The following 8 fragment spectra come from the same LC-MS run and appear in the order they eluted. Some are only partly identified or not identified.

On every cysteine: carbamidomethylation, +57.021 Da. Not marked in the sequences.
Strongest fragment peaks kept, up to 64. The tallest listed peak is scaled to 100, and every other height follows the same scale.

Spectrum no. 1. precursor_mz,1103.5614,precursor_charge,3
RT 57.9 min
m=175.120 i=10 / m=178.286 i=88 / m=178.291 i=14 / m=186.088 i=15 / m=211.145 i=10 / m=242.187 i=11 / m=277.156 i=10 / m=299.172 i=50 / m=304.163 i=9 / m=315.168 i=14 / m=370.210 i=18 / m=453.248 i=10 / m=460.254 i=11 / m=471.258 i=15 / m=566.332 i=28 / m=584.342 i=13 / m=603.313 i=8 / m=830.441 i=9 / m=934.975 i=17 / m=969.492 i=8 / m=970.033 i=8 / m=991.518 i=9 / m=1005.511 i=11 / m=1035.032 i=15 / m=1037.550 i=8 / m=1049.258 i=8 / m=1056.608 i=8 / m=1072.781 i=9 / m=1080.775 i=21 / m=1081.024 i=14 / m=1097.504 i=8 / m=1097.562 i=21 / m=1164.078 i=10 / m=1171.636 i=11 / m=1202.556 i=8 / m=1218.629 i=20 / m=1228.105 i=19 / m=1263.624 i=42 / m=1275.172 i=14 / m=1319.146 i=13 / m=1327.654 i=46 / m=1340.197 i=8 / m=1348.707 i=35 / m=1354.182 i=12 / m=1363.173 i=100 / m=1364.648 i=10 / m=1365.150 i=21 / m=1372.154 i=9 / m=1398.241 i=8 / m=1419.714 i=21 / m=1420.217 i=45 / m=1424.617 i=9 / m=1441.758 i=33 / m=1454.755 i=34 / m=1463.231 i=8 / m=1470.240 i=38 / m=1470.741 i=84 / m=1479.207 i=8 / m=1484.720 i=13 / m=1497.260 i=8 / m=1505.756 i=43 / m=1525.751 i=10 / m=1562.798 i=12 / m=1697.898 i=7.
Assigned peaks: nothing assigned
First choice: unknown

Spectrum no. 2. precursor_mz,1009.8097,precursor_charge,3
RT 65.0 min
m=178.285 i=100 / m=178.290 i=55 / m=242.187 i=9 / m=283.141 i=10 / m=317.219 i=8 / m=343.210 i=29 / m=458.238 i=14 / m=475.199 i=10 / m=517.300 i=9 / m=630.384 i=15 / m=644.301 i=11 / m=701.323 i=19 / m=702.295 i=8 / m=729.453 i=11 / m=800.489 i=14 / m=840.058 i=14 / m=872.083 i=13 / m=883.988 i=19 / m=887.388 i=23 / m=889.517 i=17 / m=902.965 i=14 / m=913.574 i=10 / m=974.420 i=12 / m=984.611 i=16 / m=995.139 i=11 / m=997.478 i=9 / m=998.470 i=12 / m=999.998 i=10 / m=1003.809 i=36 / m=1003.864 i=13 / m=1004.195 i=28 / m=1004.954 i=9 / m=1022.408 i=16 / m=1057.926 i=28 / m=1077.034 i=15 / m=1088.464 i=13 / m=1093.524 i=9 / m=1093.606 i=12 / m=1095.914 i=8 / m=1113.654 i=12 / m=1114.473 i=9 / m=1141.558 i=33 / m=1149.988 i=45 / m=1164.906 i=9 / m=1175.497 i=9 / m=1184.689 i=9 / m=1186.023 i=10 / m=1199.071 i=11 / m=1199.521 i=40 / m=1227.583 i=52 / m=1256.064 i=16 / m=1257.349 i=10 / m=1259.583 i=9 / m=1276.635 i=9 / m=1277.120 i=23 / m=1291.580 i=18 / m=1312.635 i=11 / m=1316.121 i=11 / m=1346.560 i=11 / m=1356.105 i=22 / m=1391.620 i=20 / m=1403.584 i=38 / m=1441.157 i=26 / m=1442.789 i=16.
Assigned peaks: 317.219 = y3 | 517.300 = y5 | 630.384 = y6 | 729.453 = y7 | 800.489 = y8 | 913.574 = y9 | 984.611 = y10 | 1113.654 = y11 | 1184.689 = y12 | 1442.789 = y15 | 883.988 = y18^2 | 1141.558 = y23^2 | 1199.071 = y24^2 | 1227.583 = y25^2 | 1277.120 = y26^2 | 1312.635 = y27^2 | 475.199 = b5 | 1003.809 = precursor-H2O^3 | 283.141 = APN internal
First choice: GMNTAVGDEGGYAPNLGSNAEALAVIAEAVK with a calcium ion in place of two protons (+37.947 Da); the site is not settled
Chance of being right: 90%

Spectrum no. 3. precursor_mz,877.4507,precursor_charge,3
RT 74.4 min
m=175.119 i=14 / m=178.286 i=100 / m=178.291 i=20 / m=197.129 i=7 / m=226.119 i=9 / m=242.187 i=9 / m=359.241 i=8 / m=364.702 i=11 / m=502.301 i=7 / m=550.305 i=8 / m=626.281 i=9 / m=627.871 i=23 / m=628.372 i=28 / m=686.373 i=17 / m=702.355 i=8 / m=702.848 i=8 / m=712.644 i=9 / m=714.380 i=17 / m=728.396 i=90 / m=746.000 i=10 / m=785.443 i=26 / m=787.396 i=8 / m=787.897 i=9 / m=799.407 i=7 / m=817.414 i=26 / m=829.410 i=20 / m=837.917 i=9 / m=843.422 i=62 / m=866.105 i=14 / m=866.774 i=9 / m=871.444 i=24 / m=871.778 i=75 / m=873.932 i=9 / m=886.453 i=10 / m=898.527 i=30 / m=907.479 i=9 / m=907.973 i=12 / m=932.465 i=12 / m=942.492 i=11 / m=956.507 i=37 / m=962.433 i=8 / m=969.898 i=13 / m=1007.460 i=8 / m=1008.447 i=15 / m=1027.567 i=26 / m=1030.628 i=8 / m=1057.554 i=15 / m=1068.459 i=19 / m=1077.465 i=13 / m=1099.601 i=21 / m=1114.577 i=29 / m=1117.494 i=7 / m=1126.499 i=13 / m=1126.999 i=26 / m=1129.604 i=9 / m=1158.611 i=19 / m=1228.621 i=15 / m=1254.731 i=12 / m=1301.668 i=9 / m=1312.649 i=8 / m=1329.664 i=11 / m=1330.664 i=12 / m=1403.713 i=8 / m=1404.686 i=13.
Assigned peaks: 175.119 = y1 | 359.241 = y3 | 502.301 = y4 | 728.396 = y6 | 364.702 = y6^2 | 843.422 = y7 | 956.507 = y8 | 1057.554 = y9 | 1114.577 = y10 | 1228.621 = y11 | 1329.664 = y12 | 686.373 = b6 | 785.443 = b7 | 898.527 = b8 | 1027.567 = b9 | 1158.611 = b10 | 1301.668 = b11 | 787.396 = b14^2 | 837.917 = b15^2 | 1312.649 = y12-NH3 | 829.410 = b15-NH3^2 | 871.444 = precursor-H2O^3 | 871.778 = precursor-NH3^3 | 242.187 = KL internal | 787.897 = b14^2 isotope | 1330.664 = y12 isotope
First choice: TDLDKLVIEME[+14.0157]TNGTIDPEE[+14.0157]AIR
Chance of being right: 85%
Alternatives: other - 15%
Formula: C112H188N28O42S
Matched intensity: 51%
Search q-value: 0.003

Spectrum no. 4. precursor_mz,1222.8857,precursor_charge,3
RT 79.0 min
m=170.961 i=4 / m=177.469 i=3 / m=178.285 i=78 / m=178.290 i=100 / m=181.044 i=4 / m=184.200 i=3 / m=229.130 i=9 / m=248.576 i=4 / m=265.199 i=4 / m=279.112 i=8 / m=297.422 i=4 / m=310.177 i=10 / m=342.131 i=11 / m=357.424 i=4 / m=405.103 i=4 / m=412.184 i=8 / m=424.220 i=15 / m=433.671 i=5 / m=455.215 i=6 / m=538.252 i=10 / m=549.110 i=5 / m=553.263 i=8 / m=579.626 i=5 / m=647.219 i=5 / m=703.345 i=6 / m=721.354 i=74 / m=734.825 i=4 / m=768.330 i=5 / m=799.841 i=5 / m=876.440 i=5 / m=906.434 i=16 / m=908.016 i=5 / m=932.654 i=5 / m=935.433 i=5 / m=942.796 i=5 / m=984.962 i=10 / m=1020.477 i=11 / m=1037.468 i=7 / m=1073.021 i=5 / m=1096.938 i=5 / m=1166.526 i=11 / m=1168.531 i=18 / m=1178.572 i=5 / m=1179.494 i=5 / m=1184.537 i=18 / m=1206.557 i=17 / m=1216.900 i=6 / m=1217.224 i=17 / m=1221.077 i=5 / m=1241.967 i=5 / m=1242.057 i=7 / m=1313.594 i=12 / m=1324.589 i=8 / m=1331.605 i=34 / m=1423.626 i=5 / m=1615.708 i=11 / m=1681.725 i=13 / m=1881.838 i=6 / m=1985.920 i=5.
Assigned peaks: 310.177 = y2 | 424.220 = y3 | 553.263 = y4 | 721.354 = y6 | 906.434 = y8 | 1020.477 = y9 | 1206.557 = y10 | 1681.725 = y13 | 1881.838 = y15 | 1168.531 = y19^2 | 1242.057 = y20^2 | 1423.626 = y23^2 | 1037.468 = b9 | 1184.537 = b10 | 1331.605 = b11 | 1985.920 = b17 | 703.345 = y6-H2O | 768.330 = y12-NH3^2 | 1166.526 = b10-H2O | 1313.594 = b11-H2O | 342.131 = PED internal | 412.184 = PAEN internal | 455.215 = PEDI internal
First choice: VSLTCM[+15.9949]ITDFFPEDITVEW[+31.9898]QWNGQPAENYK
Chance of being right: 40%
Alternatives: other - 60%

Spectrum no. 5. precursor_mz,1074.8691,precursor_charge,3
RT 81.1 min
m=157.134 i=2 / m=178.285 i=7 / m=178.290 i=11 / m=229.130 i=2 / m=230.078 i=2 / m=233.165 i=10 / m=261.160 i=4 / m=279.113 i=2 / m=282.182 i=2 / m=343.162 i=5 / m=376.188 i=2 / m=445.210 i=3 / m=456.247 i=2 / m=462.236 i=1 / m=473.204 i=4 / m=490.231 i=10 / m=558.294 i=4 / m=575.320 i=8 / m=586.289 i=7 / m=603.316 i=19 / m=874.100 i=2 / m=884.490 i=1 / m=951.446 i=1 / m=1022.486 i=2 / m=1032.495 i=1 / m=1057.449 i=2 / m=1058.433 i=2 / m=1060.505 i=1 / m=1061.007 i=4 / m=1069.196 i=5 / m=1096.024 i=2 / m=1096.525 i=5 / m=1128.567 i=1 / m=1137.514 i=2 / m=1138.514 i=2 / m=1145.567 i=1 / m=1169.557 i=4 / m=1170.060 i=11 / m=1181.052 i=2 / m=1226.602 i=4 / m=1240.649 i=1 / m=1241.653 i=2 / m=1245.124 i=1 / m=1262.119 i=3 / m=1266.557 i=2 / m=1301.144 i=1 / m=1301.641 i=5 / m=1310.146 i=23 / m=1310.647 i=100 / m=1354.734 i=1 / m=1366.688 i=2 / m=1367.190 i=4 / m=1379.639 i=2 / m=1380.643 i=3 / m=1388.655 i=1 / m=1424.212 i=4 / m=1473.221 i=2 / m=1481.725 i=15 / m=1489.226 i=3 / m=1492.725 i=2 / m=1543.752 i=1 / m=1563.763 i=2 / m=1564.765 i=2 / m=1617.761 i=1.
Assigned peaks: 951.446 = y8 | 1022.486 = y9 | 1137.514 = y10 | 1266.557 = y11 | 1379.639 = y12 | 1492.725 = y13 | 1563.763 = y14 | 1032.495 = y18^2 | 1061.007 = y19^2 | 1096.525 = y20^2 | 1170.060 = y21^2 | 1226.602 = y22^2 | 1262.119 = y23^2 | 1310.647 = y24^2 | 1367.190 = y25^2 | 1424.212 = y26^2 | 1481.725 = y27^2 | 261.160 = b2 | 376.188 = b3 | 490.231 = b4 | 603.316 = b5 | 884.490 = b8 | 1301.641 = y24-H2O^2 | 1473.221 = y27-NH3^2 | 473.204 = b4-NH3 | 586.289 = b5-NH3 | 233.165 = a2 | 462.236 = a4 | 575.320 = a5 | 1069.196 = precursor-NH3^3 | 230.078 = DN internal | 282.182 = LPA internal | 343.162 = IDN internal | 456.247 = IDNL internal | 1138.514 = y10 isotope | 1380.643 = y12 isotope | 1564.765 = y14 isotope
First choice: FIDNLPAIFAGTFN[+0.9840]HALLEDASECSDLLK
Chance of being right: 75%
Alternatives: FIDNLPAIFAGTFNHALLEDASECSDLLK isolated at M+1 - 15%
The 1 Da shift has two readings: isotope or deamidation.

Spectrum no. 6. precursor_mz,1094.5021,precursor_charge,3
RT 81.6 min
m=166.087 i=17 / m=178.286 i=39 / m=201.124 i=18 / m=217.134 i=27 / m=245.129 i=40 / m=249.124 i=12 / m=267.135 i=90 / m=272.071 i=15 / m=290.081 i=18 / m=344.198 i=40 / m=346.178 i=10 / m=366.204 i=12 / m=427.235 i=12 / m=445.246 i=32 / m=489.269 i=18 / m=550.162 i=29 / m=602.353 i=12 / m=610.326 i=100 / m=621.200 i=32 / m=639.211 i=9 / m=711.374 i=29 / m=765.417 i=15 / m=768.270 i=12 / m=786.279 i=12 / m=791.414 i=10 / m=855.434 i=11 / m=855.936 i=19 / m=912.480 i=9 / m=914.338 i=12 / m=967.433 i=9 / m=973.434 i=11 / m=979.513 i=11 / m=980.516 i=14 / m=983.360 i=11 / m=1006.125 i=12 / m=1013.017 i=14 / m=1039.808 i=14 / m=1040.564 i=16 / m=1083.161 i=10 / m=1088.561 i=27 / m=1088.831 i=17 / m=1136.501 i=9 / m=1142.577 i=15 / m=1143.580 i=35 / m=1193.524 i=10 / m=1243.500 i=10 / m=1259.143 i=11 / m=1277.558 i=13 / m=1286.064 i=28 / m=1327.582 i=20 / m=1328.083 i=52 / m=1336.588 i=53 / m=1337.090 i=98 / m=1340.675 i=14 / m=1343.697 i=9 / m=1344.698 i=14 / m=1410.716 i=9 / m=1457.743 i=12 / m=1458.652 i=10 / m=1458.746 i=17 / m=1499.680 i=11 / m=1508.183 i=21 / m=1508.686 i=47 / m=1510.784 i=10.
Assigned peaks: 166.087 = y1 | 267.135 = y2 | 366.204 = y3 | 610.326 = y5 | 711.374 = y6 | 290.081 = b2 | 639.211 = b5 | 786.279 = b6 | 914.338 = b7 | 1243.500 = b10 | 1136.501 = b19^2 | 1193.524 = b20^2 | 1286.064 = b22^2 | 1336.588 = b23^2 | 1458.652 = b25^2 | 1508.183 = b26^2 | 249.124 = y2-H2O | 272.071 = b2-H2O | 550.162 = b4-H2O | 621.200 = b5-H2O | 768.270 = b6-H2O | 983.360 = b8-H2O | 1277.558 = b22-NH3^2 | 1327.582 = b23-H2O^2 | 1328.083 = b23-NH3^2 | 1499.680 = b26-NH3^2 | 1088.831 = precursor-NH3^3 | 201.124 = SL internal | 217.134 = PF-CO internal | 245.129 = PF internal | 344.198 = PFV internal | 346.178 = TPF internal | 445.246 = TPFV internal | 1337.090 = b23^2 isotope | 1508.686 = b26^2 isotope
First choice: ECYDAFQSLEYEVNTLHTANGQTPFVTF
Chance of being right: 90%
Formula: C147H209N35O49S
Matched intensity: 69%
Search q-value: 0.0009

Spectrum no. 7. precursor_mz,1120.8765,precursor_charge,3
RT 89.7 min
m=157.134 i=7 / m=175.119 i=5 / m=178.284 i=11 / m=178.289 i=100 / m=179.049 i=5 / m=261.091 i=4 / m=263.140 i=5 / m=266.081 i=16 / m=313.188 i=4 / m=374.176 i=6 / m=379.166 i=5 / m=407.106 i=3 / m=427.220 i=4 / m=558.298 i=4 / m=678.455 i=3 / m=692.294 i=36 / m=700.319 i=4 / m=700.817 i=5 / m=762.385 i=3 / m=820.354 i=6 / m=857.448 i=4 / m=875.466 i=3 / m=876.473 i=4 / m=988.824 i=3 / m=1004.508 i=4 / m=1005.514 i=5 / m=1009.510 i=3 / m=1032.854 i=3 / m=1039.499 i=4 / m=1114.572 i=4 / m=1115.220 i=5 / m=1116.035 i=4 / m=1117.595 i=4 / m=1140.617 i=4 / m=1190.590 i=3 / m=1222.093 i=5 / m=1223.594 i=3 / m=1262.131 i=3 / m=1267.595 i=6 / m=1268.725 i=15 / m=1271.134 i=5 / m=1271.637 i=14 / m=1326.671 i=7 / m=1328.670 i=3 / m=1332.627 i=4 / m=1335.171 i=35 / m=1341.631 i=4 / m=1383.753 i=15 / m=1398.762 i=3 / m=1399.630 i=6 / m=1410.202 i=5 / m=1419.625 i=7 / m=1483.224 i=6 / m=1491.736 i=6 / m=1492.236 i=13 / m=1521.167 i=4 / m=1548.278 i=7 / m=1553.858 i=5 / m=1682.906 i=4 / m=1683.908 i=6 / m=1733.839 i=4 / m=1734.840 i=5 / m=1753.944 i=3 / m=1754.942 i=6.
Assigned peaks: 179.049 = y1 | 266.081 = y2 | 379.166 = y3 | 692.294 = y6 | 820.354 = y7 | 700.817 = y12^2 | 1267.595 = y22^2 | 1271.134 = b23^2 | 1335.171 = b24^2 | 1491.736 = b27^2 | 1548.278 = b28^2 | 1262.131 = b23-H2O^2 | 1483.224 = b27-NH3^2 | 427.220 = PSEL internal | 1271.637 = b23^2 isotope | 1492.236 = b27^2 isotope
First choice: AQGINETLFMALITLESQENHSIQPSELSC
Chance of being right: 60%
Alternatives: other - 40%

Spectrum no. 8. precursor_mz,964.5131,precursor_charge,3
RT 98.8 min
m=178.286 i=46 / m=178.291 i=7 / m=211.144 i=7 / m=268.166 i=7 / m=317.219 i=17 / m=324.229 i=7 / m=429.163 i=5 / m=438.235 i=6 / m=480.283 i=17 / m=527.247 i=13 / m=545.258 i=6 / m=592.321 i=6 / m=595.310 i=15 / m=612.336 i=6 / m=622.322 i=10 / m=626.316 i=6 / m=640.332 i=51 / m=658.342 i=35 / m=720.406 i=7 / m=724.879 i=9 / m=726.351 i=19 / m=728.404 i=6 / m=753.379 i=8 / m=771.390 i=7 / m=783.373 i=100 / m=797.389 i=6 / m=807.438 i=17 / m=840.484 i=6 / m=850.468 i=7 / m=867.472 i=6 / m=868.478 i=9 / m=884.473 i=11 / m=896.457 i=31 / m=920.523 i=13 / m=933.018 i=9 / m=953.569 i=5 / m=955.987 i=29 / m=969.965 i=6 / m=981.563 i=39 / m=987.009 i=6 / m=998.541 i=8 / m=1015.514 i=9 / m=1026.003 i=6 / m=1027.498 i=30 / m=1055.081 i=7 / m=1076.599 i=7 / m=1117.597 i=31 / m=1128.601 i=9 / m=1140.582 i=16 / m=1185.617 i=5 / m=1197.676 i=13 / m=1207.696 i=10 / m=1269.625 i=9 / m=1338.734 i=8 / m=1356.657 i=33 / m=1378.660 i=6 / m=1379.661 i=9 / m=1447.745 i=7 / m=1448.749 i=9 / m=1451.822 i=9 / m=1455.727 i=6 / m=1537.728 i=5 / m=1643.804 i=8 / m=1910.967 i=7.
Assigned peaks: 317.219 = y3 | 480.283 = y4 | 595.310 = y5 | 726.351 = y6 | 783.373 = y7 | 896.457 = y8 | 1027.498 = y9 | 1140.582 = y10 | 1269.625 = y11 | 1356.657 = y12 | 1455.727 = y13 | 1643.804 = y15 | 1910.967 = y18 | 955.987 = y18^2 | 1117.597 = y21^2 | 545.258 = b6 | 658.342 = b7 | 868.478 = b9 | 981.563 = b10 | 626.316 = y11-H2O^2 | 527.247 = b6-H2O | 640.332 = b7-H2O | 850.468 = b9-H2O | 840.484 = a9 | 953.569 = a10 | 211.144 = IP internal | 268.166 = IPG internal | 324.229 = IPL internal
First choice: AATE[+14.0157]GTIPLIPGISTVSELMLGMDYGLK
Chance of being right: 80%
Alternatives: other - 20%

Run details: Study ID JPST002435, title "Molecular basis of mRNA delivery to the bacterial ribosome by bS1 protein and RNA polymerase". Species sampled: Escherichia coli. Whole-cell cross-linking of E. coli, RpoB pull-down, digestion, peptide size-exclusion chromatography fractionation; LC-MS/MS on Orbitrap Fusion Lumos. Sample conditions: fraction: peptide SEC fraction 6. The proteins had been digested by trypsin. Note that the data were acquired on Orbitrap Fusion Lumos with HCD fragmentation.